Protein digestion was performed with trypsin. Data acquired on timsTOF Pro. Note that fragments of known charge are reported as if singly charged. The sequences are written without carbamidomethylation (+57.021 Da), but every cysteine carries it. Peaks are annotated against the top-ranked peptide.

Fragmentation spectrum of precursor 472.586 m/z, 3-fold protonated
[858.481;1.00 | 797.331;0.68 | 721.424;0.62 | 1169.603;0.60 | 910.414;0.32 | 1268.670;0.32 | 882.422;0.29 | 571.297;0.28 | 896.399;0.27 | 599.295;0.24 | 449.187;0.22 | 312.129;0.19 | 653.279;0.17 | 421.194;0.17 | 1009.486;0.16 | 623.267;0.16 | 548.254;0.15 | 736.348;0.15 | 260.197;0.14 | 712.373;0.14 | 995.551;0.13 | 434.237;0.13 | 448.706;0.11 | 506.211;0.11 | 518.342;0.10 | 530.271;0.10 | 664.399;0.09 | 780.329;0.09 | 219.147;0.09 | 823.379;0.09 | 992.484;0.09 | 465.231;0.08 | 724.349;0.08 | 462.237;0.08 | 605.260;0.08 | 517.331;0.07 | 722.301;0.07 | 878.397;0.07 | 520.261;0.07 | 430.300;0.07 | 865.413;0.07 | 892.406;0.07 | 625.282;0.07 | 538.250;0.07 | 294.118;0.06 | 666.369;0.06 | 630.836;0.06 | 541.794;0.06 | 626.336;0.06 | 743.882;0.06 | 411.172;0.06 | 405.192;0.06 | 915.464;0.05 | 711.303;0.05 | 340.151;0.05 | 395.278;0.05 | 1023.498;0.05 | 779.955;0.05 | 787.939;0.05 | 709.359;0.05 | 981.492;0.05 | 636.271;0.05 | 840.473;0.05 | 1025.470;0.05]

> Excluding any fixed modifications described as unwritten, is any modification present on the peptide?
No.

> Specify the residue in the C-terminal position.
Lysine [K].

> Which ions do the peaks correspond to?
y2 260.197, y4 430.300, y5 517.331, y6 664.399, y7 721.424, y8 858.481, y9 995.551, y10^2 541.794, y11 1169.603, y12 1268.670, y8-H2O 840.473, y12-NH3^2 626.336, b10-H2O 1025.470, a2 219.147, int. SSH-H2O 294.118, int. SSH 312.129, int. SSHH 449.187

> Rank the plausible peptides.
FVSSHHGFSGILK (99%)

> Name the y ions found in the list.
y2, y4, y5, y6, y7, y8, y9, y10, y11 and y12.

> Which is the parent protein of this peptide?
Pseudouridylate synthase 7 homolog (Pus7, Q91VU7), residues 118 to 130.